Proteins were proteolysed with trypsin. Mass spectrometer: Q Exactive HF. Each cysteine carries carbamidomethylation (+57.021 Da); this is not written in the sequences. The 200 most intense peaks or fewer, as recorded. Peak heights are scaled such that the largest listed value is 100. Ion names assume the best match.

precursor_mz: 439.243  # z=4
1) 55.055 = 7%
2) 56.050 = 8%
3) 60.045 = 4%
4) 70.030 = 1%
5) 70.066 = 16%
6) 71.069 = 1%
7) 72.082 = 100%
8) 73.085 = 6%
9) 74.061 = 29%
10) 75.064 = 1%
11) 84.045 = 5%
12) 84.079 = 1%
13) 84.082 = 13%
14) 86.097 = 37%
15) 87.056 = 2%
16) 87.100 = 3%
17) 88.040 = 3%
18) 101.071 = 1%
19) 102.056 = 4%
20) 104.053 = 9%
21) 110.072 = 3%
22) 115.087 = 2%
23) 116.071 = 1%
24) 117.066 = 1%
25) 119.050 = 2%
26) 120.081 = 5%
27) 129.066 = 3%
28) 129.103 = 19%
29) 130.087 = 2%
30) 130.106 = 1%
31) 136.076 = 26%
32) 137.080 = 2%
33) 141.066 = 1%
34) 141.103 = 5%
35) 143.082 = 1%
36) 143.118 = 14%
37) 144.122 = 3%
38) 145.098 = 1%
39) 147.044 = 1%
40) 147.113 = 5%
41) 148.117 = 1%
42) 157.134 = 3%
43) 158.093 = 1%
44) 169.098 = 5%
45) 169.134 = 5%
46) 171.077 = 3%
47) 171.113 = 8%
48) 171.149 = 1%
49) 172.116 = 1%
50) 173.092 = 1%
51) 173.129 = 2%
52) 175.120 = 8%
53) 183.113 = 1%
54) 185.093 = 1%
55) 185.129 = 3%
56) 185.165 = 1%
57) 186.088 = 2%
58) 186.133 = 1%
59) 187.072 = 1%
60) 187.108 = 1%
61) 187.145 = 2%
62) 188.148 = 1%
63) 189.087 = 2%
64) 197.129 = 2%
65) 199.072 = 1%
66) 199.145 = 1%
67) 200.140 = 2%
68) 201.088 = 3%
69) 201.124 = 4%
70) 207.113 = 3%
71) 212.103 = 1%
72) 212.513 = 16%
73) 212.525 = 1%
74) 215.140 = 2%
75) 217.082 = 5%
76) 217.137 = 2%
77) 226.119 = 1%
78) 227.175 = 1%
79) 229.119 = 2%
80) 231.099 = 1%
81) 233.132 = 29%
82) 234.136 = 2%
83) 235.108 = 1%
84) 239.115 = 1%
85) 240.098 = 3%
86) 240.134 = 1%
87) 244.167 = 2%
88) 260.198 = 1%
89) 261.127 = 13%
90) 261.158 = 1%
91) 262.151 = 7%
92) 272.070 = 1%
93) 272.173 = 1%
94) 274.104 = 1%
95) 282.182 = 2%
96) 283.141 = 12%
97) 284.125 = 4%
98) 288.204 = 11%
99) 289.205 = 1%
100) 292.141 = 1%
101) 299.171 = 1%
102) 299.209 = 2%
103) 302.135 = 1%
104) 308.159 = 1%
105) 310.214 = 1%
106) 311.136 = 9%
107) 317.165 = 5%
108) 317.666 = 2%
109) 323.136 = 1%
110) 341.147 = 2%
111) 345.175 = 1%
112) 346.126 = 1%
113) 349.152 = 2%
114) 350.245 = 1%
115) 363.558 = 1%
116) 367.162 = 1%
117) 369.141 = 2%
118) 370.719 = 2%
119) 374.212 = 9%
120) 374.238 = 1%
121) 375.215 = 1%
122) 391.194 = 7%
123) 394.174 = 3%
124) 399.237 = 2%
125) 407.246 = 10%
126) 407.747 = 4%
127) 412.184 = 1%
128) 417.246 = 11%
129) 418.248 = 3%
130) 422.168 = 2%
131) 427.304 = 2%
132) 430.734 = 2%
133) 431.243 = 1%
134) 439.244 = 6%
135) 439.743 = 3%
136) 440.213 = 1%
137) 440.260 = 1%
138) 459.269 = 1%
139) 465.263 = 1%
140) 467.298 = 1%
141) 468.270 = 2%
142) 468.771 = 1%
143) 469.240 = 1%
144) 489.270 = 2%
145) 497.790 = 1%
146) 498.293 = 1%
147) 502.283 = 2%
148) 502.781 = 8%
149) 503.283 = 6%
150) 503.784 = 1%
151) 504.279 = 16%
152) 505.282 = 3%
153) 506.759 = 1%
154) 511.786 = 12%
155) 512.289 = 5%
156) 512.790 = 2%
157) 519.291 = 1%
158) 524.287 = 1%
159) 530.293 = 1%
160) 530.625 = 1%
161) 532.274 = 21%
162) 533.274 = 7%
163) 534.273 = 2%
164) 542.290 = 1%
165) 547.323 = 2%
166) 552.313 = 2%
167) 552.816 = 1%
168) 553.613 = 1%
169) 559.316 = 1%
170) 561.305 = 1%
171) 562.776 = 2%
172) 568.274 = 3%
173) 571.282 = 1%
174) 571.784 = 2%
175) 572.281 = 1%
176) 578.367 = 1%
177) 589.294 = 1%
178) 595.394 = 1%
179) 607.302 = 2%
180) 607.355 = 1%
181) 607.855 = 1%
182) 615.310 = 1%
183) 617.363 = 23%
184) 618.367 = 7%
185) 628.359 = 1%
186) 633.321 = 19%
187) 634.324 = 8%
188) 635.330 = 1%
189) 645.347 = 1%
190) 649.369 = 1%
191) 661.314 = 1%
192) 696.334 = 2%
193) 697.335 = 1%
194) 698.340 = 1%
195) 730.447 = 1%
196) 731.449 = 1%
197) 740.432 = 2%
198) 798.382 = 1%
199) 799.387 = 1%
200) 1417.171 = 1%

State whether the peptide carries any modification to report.
No, nothing to report.

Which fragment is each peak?
y1 at 175.120, y2 at 288.204, y3 at 417.246, y4 at 532.274, y5 at 633.321, y5^2 at 317.165, b3 at 299.209, b4 at 427.304, b6 at 595.394, b10^2 at 468.270, b11^2 at 511.786, y1-17 at 158.093, y3-18 at 399.237, y5-18 at 615.310, y5-18^2 at 308.159, y11-18^2 at 571.282, b2-17 at 169.098, b3-17 at 282.182, b3-18^2 at 141.103, b6-17 at 578.367, b9-17^2 at 431.243, b10-18^2 at 459.269, b11-18^2 at 502.781, b12-18^2 at 552.313, p^4 at 439.244, internal APA at 240.134, internal PAD at 284.125, internal PADG at 341.147, internal GSVT at 345.175, internal TDE at 346.126, Imm-S at 60.045, Imm-P at 70.066, Imm-V at 72.082, Imm-T at 74.061, Imm-E-18 at 84.045, Imm-K-17 at 84.082, Imm-L/I at 86.097, Imm-D at 88.040, Imm-E at 102.056, Imm-P M+1 at 71.069, Imm-V M+1 at 73.085, Imm-T M+1 at 75.064, Imm-L/I M+1 at 87.100, y2 M+1 at 289.205, y5^2 M+1 at 317.666, y3 M+1 at 418.248, b10^2 M+1 at 468.771, b11-18^2 M+1 at 503.283, b11-18^2 M+2 at 503.784, b11^2 M+1 at 512.289, b11^2 M+2 at 512.790, y4 M+1 at 533.274, y4 M+2 at 534.273, b12-18^2 M+1 at 552.816, y5 M+1 at 634.324, y5 M+2 at 635.330

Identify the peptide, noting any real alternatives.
{"KGIKPAPADGSVTDELR": "very high"}
Probable second peptide in the scan: M[Oxidation]ILIESR (2+, m/z 439.24): b2 at 261.127, y2 at 262.151, b3 at 374.212, y3 at 391.194, y4 at 504.279, y5 at 617.363, y6 at 730.447